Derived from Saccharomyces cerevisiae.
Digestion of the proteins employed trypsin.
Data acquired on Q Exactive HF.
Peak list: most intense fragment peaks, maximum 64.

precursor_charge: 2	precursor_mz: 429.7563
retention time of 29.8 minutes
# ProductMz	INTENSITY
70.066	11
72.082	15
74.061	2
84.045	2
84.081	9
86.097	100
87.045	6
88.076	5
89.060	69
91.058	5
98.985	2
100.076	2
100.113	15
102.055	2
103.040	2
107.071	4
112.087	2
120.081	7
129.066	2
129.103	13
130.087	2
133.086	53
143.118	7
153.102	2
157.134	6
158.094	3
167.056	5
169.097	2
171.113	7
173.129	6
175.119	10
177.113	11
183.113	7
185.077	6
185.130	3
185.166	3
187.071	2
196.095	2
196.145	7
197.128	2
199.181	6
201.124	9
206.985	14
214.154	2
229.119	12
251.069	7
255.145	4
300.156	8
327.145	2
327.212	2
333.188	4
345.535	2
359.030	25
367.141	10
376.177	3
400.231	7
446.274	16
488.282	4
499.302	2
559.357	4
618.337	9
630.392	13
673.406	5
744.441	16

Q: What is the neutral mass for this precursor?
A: In daltons, 857.498, from (m/z − 1.00728) × 2.

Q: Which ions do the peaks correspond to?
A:
ion	m/z
y1 +R	175.119
y3 +AS	333.188
y4 +I	446.274
y5 +I	559.357
y6 +A	630.392
b2 +LD	229.119
b3 +A	300.156
y1-NH3	158.094
a2	201.124
imm. L/I	86.097
imm. R-NH3	112.087

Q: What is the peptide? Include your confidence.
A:
1. LDAIIASR (confidence 0.98)

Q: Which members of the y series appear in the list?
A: y1, y3, y4, y5 and y6.

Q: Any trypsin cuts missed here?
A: None present.

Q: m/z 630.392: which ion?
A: You are looking at y6 at m/z 630.392, which corresponds to the last 6 residues (AIIASR), charge 1+.